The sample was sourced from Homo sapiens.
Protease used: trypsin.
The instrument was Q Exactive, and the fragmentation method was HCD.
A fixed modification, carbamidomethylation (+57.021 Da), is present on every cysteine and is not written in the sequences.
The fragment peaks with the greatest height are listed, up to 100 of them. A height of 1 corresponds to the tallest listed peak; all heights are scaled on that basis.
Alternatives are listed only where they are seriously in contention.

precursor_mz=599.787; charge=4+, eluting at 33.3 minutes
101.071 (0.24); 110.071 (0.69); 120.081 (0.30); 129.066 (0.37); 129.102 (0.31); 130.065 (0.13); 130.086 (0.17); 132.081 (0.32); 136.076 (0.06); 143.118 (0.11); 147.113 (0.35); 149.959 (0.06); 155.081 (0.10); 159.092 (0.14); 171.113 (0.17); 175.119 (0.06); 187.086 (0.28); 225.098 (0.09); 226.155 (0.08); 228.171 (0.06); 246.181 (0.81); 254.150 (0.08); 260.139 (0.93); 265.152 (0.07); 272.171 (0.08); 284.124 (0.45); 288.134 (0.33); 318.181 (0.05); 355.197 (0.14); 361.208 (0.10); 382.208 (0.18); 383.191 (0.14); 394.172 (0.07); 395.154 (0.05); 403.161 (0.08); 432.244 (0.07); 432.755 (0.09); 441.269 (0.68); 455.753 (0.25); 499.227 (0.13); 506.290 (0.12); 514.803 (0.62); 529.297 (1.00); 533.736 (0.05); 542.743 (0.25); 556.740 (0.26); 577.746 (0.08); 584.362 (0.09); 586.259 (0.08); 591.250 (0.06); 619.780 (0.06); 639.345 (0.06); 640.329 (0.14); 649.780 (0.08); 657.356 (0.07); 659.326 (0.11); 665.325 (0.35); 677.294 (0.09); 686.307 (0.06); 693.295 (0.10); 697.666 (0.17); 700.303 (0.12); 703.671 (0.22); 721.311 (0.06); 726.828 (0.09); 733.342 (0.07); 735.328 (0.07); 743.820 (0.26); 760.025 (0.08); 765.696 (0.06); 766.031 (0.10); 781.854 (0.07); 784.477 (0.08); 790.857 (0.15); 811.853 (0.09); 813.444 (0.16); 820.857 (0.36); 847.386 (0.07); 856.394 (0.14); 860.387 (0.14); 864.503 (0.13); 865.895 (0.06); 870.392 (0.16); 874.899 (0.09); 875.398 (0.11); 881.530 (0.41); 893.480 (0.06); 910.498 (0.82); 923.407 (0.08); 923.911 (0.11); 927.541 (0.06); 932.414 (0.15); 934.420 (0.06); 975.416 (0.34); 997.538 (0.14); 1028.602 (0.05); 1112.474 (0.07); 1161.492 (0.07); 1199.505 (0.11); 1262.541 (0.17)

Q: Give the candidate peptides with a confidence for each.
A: TWDWRETGTEHSPGVQPADVK
Posterior probability: 99%

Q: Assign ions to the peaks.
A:
m/z 101.071: immonium Q
m/z 110.071: immonium H
m/z 129.102: y1-H2O
m/z 130.086: y1-NH3
m/z 147.113: y1
m/z 155.081: int(PG)
m/z 159.092: immonium W
m/z 225.098: int(HS)
m/z 228.171: y2-H2O
m/z 246.181: y2
m/z 254.150: int(PGV)
m/z 260.139: a2
m/z 265.152: y5++
m/z 284.124: int(PAD)
m/z 288.134: b2
m/z 361.208: y3
m/z 382.208: int(PGVQ)
m/z 383.191: int(PADV)
m/z 403.161: b3
m/z 432.244: y4
m/z 455.753: y9++
m/z 529.297: y5
m/z 639.345: y6-H2O
m/z 640.329: y6-NH3
m/z 657.356: y6
m/z 665.325: y18+++
m/z 700.303: b11++
m/z 703.671: y19+++
m/z 743.820: b12++
m/z 765.696: y20+++
m/z 766.031: y20+++ M+1
m/z 811.853: b14-H2O++
m/z 813.444: y8
m/z 820.857: b14++
m/z 870.392: b15++
m/z 893.480: y9-NH3
m/z 910.498: y9
m/z 934.420: b16++
m/z 997.538: y10
m/z 1262.541: b10

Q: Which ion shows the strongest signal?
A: The peak at m/z 529.297 belongs to y5, i.e. the last 5 residues (PADVK), charge 1+.